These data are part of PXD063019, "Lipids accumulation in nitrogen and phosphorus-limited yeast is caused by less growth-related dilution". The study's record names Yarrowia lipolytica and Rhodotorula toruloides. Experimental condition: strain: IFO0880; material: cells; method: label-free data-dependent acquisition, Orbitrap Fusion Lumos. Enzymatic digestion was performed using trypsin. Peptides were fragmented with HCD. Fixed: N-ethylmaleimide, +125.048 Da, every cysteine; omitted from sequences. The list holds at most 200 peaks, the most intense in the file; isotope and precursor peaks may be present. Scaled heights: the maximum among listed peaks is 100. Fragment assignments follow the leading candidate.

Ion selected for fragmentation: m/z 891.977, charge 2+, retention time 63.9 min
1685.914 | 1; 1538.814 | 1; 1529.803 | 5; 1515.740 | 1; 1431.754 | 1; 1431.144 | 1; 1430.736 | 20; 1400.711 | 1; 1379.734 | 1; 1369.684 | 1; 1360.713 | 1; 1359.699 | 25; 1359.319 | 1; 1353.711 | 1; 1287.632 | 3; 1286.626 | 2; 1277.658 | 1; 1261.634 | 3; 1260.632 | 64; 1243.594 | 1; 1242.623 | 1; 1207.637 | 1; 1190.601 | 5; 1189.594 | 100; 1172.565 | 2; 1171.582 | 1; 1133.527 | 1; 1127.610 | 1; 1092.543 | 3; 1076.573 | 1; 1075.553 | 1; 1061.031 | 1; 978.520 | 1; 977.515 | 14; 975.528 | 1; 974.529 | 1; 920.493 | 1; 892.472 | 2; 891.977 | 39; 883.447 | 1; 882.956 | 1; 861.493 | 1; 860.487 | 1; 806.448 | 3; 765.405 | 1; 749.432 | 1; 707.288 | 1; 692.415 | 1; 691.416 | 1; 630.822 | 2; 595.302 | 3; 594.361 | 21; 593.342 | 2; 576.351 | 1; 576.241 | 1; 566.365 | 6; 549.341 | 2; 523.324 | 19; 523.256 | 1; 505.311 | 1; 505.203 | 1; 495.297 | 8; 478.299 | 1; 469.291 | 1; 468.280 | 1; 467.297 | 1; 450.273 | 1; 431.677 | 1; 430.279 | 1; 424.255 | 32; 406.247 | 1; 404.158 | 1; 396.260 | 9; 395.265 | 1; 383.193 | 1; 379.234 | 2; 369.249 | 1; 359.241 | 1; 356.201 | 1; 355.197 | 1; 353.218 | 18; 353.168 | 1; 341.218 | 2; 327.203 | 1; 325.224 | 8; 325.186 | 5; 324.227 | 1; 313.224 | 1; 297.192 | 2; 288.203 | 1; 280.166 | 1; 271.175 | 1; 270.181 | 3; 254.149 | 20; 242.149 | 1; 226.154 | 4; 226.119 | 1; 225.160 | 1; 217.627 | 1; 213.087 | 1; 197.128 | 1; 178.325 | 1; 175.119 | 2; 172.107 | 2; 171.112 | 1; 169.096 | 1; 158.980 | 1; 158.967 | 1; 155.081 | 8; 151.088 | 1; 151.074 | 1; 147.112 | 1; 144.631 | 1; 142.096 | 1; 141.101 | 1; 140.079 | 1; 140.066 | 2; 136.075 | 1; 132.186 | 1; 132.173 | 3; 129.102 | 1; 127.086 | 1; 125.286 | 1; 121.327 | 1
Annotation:
127.086 → a2
136.075 → imm. Y
141.101 → internal AP-28
155.081 → b2
169.096 → internal AP
171.112 → internal VA
175.119 → y1
213.087 → internal PD
226.154 → a3
242.149 → internal AVA
254.149 → b3
270.181 → internal VVA
271.175 → y2-17
288.203 → y2
325.224 → a4
327.203 → internal GVVA
341.218 → internal VAVA
353.218 → b4
359.241 → y3
369.249 → internal VVAV
383.193 → internal VAPD
396.260 → a5
406.247 → b5-18
424.255 → b5
430.279 → y4
505.311 → b6-18
523.324 → b6
566.365 → a7
576.351 → b7-18
593.342 → y5
594.361 → b7
595.302 → y12(2+)
630.822 → y13(2+)
691.416 → b8
692.415 → b8 isotope
749.432 → y7
765.405 → y16(2+)
806.448 → b9
891.977 → prec(2+)
892.472 → prec(2+) isotope
920.493 → y9
1092.543 → y11
1171.582 → y12-18
1172.565 → y12-17
1189.594 → y12
1190.601 → y12 isotope
1242.623 → y13-18
1260.632 → y13
1261.634 → y13 isotope
1359.699 → y14
1360.713 → y14 isotope
1430.736 → y15
1529.803 → y16
Leading candidate: PGVVAVAPDGNGGVYAALR [0.99]
PTMs: none | Formula: C79H127N23O24 | Calculated mass: 1781.9424 Da | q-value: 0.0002 | Measured neutral mass: 1781.939 Da | Residues the ladder does not order: P1-G2, N11-G12, G13-V14